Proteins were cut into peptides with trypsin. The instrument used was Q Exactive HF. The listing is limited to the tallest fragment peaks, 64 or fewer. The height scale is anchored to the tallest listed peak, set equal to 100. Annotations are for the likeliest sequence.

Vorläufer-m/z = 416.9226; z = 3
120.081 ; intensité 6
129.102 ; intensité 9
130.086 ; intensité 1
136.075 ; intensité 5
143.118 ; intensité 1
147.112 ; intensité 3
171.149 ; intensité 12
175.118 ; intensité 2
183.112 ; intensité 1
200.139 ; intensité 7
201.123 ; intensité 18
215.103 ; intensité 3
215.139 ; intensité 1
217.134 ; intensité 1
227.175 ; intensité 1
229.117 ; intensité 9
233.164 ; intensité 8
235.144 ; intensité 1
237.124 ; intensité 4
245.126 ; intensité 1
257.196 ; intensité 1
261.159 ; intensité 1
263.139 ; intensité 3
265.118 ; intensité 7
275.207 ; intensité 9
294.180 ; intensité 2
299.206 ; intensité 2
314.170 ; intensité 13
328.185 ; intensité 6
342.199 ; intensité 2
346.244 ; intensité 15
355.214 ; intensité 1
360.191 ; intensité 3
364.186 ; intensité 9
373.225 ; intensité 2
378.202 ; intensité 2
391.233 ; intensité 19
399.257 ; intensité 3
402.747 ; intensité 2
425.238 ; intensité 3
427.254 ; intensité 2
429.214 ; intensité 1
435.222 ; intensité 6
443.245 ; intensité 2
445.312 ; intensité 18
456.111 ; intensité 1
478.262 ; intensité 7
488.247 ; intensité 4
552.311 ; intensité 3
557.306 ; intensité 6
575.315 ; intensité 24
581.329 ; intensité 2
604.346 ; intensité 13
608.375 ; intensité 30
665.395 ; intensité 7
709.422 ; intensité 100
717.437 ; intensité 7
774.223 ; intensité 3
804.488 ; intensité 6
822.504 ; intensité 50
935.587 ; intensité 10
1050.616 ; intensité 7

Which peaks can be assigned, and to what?
y1 +K = 147.112; y2 +K = 275.207; y3 +A = 346.244; y4 +V = 445.312; y5 +Y = 608.375; y6 +T = 709.422; y6++ = 355.214; y7 +I = 822.504; y8 +L = 935.587; y9 +D = 1050.616; b3 +VVD = 314.170; b4 +L = 427.254; y1-H2O = 129.102; y1-NH3 = 130.086; y2-H2O = 257.196; y7-H2O = 804.488; y7-H2O++ = 402.747; a2 = 171.149; a4 = 399.257; internal AK = 200.139; internal DL-CO = 201.123; internal VD = 215.103; internal IT = 215.139; internal LI = 227.175; internal DL = 229.117; internal YV-CO = 235.144; internal TY-CO = 237.124; internal YV = 263.139; internal TY = 265.118; internal VAK = 299.206; internal VDL = 328.185; internal DLI = 342.199; internal ITY-H2O = 360.191; internal TYV = 364.186; internal ITY = 378.202; internal TYVA = 435.222; Imm-Y = 136.075

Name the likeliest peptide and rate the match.
VVDLITYVAKK
Conf.: almost certain

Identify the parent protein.
Glyceraldehyde-3-phosphate dehydrogenase (PPAR00522_LOCUS9514, A0A7S0V1G1, Polytomella parva), residues 352 to 362.

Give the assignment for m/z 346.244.
m/z 346.244 is y3: the last 3 residues (AKK), charge 1+.